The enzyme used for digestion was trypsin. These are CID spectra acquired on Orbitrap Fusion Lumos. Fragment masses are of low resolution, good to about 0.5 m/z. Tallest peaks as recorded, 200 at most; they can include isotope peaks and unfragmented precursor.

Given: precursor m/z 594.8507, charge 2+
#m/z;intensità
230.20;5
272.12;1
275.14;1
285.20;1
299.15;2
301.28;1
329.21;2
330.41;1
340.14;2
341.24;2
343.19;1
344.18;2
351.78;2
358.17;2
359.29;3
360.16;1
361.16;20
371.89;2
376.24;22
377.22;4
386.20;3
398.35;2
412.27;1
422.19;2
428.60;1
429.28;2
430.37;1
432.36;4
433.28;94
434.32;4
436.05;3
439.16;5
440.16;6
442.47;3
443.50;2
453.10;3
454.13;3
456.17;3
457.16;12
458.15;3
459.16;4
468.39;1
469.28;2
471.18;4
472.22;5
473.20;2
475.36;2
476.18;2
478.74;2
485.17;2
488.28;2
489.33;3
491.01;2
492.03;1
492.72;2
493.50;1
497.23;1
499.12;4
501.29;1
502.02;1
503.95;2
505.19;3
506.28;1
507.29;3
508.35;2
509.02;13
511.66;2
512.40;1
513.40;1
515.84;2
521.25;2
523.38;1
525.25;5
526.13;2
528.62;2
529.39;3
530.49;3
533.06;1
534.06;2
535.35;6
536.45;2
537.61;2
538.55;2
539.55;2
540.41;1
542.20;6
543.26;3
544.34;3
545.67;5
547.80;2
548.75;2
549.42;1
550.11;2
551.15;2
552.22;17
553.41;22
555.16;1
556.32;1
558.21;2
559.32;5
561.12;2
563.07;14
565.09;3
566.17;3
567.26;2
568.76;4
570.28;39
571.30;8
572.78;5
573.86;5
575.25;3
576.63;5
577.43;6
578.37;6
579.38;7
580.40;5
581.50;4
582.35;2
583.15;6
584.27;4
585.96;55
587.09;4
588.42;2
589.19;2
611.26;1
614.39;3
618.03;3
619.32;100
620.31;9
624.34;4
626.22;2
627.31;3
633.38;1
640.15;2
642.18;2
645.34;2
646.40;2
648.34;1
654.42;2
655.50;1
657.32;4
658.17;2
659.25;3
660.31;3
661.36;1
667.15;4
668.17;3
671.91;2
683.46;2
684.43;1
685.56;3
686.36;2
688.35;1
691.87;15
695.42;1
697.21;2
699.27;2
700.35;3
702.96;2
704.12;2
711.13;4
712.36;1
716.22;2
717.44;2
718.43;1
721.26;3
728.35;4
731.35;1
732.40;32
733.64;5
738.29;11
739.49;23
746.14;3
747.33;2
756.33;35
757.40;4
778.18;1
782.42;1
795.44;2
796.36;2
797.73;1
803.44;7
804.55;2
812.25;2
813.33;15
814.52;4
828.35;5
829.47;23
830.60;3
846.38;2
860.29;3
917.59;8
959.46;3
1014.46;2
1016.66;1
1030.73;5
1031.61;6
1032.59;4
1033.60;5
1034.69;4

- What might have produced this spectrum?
  TAVNALWGK(tmt) (prob. 0.99)

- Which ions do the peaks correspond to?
  y1: 376.24
y1 isotope: 377.22
b4: 386.20
y2: 433.28
y2 isotope: 434.32
b5-H2O: 439.16
b5-NH3: 440.16
b5: 457.16
b5 isotope: 458.15
y7 2+: 509.02
b6-H2O: 552.22
b6: 570.28
b6 isotope: 571.30
precursor-H2O 2+: 585.96
y3: 619.32
y3 isotope: 620.31
y4: 732.40
b7-H2O: 738.29
b7: 756.33
b7 isotope: 757.40
b8-NH3: 796.36
y5: 803.44
y5 isotope: 804.55
b8: 813.33
b8 isotope: 814.52
y6: 917.59

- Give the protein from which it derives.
  Hemoglobin subunit delta (HBD, P02042), residues 10 to 18.

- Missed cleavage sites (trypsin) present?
  Zero missed sites.